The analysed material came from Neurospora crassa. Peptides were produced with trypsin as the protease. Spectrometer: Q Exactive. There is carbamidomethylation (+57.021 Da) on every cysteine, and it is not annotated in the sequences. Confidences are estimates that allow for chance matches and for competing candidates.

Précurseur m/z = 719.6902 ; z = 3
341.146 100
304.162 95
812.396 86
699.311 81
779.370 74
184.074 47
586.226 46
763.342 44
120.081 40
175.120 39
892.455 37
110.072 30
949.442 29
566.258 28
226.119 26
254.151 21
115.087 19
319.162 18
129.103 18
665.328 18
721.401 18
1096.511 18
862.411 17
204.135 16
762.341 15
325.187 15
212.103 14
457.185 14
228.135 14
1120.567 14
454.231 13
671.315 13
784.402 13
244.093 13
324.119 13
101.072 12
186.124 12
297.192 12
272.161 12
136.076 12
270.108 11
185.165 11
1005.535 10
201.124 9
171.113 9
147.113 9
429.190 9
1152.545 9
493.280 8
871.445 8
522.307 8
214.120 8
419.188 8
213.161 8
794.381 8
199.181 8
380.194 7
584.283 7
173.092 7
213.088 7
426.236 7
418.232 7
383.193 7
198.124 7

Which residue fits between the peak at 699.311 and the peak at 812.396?
The spacing of 113.085 matches leucine or isoleucine (L/I), whose residue mass is 113.084.

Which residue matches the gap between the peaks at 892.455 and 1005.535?
Subtraction gives 113.080, which matches the residue mass of leucine or isoleucine (L/I) (113.084).

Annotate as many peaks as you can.
* 175.120 = y1 +R
* 304.162 = y2 +E
* 419.188 = y3 +D
* 566.258 = y4 +F
* 665.328 = y5 +V
* 779.370 = y6 +N
* 892.455 = y7 +I
* 1005.535 = y8 +L
* 1120.567 = y9 +D
* 457.185 = b4
* 586.226 = b5 +E
* 699.311 = b6 +L
* 812.396 = b7 +I
* 1152.545 = b10 +PQD
* 762.341 = y6-17
* 794.381 = b7-18
* 429.190 = a4
* 671.315 = a6
* 784.402 = a7
* 186.124 = internal NV-28
* 198.124 = internal PQ-28
* 214.120 = internal NV
* 226.119 = internal PQ
* 228.135 = internal IN
* 244.093 = internal QD
* 341.146 = internal PQD
* 380.194 = internal HEL
* 454.231 = internal IPQD
* 493.280 = internal HELI
* 101.072 = immonium Q
* 110.072 = immonium H
* 120.081 = immonium F

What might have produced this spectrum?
{"DGFHELIPQDLINVFDER": "99%"}

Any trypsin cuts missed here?
No missed cleavages.

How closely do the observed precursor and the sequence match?
Error -2.3 ppm vs. calculated m/z 719.6919.

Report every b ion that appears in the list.
b4, b5, b6, b7 and b10.

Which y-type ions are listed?
y1, y2, y3, y4, y5, y6, y7, y8 and y9.